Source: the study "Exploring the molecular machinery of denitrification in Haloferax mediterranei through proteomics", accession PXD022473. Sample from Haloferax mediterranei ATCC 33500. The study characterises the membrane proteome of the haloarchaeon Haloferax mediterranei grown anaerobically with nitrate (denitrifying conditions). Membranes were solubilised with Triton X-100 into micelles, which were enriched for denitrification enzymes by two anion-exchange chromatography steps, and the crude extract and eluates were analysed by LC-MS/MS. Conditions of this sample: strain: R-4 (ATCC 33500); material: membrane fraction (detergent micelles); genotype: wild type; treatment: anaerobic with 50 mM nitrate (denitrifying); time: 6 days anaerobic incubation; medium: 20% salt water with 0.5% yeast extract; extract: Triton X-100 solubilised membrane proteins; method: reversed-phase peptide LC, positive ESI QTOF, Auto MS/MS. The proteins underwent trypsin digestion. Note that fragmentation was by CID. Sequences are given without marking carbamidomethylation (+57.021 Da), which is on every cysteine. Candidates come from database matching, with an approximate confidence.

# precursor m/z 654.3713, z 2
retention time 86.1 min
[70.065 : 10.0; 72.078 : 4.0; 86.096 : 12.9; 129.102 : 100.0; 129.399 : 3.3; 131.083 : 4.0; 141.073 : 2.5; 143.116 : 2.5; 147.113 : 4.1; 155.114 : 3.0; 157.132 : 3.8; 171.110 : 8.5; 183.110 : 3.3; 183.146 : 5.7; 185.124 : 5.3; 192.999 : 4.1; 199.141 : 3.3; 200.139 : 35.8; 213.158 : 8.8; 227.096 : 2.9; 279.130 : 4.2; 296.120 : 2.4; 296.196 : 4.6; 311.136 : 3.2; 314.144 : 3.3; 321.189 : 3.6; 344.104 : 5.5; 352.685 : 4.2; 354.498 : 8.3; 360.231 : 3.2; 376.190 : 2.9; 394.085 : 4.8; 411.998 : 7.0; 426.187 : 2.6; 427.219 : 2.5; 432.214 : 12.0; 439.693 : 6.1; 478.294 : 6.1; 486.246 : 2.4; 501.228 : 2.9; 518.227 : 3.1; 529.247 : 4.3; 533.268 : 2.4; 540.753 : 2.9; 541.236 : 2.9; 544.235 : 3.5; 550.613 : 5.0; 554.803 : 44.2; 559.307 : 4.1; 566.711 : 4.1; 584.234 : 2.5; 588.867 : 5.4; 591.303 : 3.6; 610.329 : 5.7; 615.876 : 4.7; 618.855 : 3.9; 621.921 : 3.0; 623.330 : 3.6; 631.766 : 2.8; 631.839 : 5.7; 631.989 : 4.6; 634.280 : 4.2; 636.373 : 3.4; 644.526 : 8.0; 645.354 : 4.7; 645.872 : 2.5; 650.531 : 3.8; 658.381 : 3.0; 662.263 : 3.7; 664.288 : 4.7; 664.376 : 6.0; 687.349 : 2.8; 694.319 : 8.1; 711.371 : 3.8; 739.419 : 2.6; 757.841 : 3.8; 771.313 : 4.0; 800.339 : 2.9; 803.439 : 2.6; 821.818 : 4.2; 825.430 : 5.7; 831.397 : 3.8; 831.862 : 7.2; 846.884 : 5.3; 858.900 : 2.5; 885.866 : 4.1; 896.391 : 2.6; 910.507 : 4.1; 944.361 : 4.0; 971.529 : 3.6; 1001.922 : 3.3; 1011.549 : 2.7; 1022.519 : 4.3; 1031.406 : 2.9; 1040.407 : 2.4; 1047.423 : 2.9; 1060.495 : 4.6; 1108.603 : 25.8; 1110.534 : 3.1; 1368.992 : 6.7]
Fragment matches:
  70.065 immonium P
  86.096 immonium L/I
  129.102 y1-H2O
  147.113 y1
  183.110 b2-NH3
  200.139 b2
  427.219 internal-PTDI
  478.294 y4
  554.803 y10²⁺
  610.329 y11-NH3²⁺
  618.855 y11²⁺
  645.354 precursor-H2O²⁺
  910.507 y8
  1011.549 y9
  1108.603 y10
Possible identities:
1) AKPTDIFGFLAK [confident]
Modified residues: none | Calculated monoisotopic mass: 1306.7285 Da | Precursor error: -0.4 ppm | Intensity explained: 43% | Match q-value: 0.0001 | Neutral mass: 1306.728 Da | Residues the ladder does not order: D5-G8, F9-A11